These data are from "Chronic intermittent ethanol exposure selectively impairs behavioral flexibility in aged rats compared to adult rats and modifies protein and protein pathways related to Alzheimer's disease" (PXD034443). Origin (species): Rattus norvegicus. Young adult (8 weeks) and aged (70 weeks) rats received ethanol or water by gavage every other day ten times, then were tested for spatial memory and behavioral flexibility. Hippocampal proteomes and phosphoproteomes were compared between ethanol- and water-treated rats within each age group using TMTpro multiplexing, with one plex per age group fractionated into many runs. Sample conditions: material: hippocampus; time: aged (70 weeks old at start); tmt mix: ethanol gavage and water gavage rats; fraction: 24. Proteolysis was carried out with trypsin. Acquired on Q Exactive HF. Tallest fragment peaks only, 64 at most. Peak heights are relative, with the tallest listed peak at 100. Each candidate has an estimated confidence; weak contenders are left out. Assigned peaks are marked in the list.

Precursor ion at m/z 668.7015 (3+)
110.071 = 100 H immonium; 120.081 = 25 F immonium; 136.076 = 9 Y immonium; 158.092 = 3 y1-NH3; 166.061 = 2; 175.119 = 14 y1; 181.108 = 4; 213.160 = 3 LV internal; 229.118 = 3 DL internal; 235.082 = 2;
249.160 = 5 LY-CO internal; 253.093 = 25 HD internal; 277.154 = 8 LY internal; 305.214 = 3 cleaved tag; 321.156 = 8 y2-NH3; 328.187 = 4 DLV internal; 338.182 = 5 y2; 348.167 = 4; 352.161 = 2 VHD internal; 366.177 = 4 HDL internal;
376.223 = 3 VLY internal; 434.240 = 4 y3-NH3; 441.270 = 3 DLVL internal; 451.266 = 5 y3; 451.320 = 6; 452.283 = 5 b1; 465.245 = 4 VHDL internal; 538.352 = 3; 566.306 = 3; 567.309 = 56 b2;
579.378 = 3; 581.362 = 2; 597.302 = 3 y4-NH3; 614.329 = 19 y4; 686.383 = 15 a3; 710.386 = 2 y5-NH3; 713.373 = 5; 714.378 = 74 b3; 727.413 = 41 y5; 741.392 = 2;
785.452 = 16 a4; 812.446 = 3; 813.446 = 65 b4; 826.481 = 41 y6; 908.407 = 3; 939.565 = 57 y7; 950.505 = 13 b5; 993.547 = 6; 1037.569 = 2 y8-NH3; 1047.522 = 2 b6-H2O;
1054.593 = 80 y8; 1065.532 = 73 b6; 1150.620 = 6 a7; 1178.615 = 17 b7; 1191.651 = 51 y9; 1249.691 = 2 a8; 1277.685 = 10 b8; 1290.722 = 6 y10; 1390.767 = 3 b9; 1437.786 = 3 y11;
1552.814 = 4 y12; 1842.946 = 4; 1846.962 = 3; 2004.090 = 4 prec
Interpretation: [TMTpro]-FDFVHDLVLYLYR [99%]
Chemical formula: C92[13C]7H143N19[15N]2O23
Calculated monoisotopic mass: 2003.0841 Da
Precursor mass error: -0.7 ppm
Explained intensity: 94%
Backbone bonds with an ion: 12 of 12
Protein: Clathrin heavy chain 1 (Cltc, P11442)
Precursor neutral mass: 2003.083 Da
Stretches of unproven order: none